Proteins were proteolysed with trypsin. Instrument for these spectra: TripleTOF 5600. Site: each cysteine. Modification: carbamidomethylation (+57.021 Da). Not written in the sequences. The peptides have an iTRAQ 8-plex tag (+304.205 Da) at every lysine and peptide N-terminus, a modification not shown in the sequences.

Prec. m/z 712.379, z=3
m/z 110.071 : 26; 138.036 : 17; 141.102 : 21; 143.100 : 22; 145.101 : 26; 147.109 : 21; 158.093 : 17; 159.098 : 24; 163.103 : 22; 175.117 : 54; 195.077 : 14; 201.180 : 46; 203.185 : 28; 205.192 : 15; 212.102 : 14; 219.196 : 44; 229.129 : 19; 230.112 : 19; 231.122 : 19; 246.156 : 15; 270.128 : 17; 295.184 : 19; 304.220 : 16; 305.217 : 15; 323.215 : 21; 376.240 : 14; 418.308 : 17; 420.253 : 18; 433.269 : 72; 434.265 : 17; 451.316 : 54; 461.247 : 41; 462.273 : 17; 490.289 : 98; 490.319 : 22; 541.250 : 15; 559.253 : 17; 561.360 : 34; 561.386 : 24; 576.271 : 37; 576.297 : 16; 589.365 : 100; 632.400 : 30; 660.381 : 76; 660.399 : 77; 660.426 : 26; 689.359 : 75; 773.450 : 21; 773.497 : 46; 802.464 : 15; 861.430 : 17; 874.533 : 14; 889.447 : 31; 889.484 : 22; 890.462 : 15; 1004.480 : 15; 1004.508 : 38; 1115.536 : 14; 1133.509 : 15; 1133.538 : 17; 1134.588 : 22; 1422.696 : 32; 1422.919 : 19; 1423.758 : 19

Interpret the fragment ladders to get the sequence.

The precursor ion (m/z 712.379, charge 3+) has a neutral mass of 2134.115 Da.

y series (read from the C-terminus; start 19.018, water plus a proton):
y1 175.117: +156.099 = R
y2 246.156: +71.039 = A
y4 461.247: +215.091 = a mass that would fit N + T, or Q + S
y5 576.271: +115.024 = D
y6 689.359: +113.088 = L/I
y8 889.484: +200.125 = a mass that would fit L/I + S, or T + V
y9 1004.508: +115.024 = possibly D
y10 1133.538: +129.030 = E
Between the last y ion and the whole peptide (MH+): 1001.58 = a gap, not read here

The b series is read from the N-terminus and starts from a proton (1.007):
b1 433.269: +432.262 = Q with the terminal +304.21
b2 490.289: +57.020 = G
b3 589.365: +99.076 = V
b4 660.399: +71.034 = A
b5 773.497: +113.098 = L/I
b6 874.533: +101.036 = T

From b 874.533, y 1133.538 and the neutral mass: 128.06 = Q

Putting the steps together: QGVALTQE[115.024 Da][200.125 Da]LD[215.091 Da]AR. This is not a full sequence. Any L could be I.

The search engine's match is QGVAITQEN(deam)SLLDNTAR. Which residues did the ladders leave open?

115.024: N(deam), 115.027 by calculation
200.125: SL, 200.116 by calculation
215.091: NT, 215.091 by calculation
Its calculated mass is 2134.117 Da, and the precursor gives 2134.115.

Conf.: probable
Assignments: 158.093: y1-NH3, 175.117: y1, 212.102: internal-TQ-H2O, 229.129: y2-NH3, 230.112: internal-TQ, 246.156: y2, 433.269: b1, 461.247: y4, 490.289: b2, 559.253: y5-NH3, 561.360: a3, 576.271: y5, 589.365: b3, 632.400: a4, 660.399: b4, 689.359: y6, 773.497: b5, 874.533: b6, 889.484: y8, 1004.508: y9, 1115.536: y10-H2O, 1133.538: y10